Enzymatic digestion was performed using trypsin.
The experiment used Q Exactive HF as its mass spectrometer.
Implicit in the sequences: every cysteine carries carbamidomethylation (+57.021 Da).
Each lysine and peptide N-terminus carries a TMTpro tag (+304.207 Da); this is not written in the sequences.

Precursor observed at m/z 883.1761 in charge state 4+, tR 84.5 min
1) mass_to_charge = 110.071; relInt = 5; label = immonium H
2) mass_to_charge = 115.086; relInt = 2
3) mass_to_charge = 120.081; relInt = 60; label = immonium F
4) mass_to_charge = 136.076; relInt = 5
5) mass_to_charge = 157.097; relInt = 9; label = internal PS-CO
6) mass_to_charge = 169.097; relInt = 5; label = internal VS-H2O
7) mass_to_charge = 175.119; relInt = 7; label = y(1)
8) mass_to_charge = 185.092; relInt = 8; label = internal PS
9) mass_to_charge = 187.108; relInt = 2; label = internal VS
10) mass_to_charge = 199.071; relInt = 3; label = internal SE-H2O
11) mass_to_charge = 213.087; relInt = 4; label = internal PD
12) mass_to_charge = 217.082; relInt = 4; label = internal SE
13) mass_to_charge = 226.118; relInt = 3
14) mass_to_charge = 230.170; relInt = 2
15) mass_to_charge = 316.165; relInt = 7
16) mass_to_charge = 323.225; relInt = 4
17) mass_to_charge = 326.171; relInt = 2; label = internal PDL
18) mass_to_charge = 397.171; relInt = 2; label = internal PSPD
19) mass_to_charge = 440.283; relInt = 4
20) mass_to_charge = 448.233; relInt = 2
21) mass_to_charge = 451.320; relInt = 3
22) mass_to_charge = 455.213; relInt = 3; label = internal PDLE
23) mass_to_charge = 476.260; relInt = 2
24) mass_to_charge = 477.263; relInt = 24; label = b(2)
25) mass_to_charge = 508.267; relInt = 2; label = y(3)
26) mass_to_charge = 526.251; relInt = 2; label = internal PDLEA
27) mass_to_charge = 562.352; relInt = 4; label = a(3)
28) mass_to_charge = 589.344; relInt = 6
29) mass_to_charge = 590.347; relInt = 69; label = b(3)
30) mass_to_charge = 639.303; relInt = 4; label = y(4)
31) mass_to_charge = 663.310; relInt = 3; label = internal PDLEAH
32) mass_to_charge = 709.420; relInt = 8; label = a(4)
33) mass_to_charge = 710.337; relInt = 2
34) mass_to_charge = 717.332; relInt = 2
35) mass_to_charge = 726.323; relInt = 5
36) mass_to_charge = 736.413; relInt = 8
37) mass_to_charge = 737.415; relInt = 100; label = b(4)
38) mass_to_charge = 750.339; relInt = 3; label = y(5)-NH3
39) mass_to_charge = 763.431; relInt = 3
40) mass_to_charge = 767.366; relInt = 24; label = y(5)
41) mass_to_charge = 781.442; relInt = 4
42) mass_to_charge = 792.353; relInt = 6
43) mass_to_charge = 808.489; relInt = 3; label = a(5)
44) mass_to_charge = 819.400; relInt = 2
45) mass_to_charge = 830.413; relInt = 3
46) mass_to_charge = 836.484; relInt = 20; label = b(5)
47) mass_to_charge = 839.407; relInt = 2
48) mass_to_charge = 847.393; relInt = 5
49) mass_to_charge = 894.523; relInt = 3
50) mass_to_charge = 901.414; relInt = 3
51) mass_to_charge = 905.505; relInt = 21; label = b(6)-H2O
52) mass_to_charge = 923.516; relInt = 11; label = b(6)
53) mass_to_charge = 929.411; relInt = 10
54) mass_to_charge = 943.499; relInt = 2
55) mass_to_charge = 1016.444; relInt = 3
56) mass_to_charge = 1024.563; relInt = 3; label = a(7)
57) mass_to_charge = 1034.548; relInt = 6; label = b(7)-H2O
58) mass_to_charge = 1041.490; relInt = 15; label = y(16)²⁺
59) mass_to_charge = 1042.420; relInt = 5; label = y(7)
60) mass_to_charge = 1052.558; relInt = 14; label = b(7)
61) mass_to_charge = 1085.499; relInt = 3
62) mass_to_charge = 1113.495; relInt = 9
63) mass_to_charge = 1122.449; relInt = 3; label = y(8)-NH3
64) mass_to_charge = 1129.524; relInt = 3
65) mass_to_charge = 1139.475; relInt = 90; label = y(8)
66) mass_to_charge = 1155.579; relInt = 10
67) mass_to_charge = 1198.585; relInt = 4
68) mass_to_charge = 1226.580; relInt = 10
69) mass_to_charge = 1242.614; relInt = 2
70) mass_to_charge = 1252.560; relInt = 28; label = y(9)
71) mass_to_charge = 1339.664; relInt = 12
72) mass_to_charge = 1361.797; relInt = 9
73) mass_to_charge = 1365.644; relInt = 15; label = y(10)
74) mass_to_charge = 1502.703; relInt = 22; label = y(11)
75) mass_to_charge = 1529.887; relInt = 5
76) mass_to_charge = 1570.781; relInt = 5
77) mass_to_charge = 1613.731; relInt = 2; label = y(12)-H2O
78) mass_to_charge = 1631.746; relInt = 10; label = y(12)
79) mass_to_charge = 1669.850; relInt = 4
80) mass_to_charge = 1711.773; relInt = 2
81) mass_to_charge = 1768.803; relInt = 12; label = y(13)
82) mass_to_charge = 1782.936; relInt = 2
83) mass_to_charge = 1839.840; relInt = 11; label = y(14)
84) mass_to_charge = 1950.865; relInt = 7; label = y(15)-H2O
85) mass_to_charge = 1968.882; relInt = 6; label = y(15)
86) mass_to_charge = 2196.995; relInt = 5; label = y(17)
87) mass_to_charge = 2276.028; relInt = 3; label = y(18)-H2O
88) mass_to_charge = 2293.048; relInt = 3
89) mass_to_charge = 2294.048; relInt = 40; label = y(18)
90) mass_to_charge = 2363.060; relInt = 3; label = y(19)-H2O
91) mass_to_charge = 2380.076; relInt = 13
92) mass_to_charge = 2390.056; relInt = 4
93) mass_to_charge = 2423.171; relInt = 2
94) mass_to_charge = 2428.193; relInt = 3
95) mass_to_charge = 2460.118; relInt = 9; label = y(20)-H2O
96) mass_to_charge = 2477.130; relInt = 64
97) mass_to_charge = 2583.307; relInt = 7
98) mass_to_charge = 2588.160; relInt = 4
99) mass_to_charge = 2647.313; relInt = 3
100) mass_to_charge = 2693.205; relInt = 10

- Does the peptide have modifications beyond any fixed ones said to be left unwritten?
  No reportable modification.

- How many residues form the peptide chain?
  It has 27 residues.

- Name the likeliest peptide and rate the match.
  GDIFVSEPSPDLEAHEHLLPCDQMFWR 99%

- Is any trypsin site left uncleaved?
  No missed sites.

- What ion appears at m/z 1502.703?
  At m/z 1502.703 the ion is y(11), which denotes the last 11 residues (HLLPCDQMFWR), charge 1+.

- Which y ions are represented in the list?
  y1, y3, y4, y5, y7, y8, y9, y10, y11, y12, y13, y14, y15, y16, y17 and y18.

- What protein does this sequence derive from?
  Tectonin beta-propeller repeat-containing protein 1 (Tecpr1, Q3ZBA0), residues 743 to 769.